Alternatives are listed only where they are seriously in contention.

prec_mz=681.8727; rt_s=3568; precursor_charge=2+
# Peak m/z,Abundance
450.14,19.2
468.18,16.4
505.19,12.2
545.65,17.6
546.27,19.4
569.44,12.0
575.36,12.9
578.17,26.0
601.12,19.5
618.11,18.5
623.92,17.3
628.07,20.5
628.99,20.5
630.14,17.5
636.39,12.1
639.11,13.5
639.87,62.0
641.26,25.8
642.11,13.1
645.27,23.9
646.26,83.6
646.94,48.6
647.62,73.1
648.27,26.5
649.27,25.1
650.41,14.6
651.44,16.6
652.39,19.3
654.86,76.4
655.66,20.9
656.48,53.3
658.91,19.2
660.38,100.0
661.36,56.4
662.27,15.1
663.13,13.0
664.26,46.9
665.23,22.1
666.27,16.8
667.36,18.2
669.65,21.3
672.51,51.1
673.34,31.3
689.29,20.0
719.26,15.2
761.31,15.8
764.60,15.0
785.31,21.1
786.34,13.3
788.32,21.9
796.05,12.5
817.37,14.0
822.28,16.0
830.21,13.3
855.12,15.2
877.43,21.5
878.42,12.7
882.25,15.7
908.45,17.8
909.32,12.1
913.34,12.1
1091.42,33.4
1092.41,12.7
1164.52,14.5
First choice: (+57.02)-TLTIDAIQFQR (prob. 35%)
Fragment assignments:
450.14 y3
468.18 b4-H2O
546.27 y9++
578.17 y4
601.12 b5
672.51 parent-H2O++
785.31 b7
786.34 b7 13C
877.43 y7
878.42 y7 13C
913.34 b8
1091.42 y9
1092.41 y9 13C

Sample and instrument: Sample details: material: liver. Cleavage enzyme: trypsin. MS2 fragmentation method: CID. Expect fragment mass errors of up to 0.5 m/z.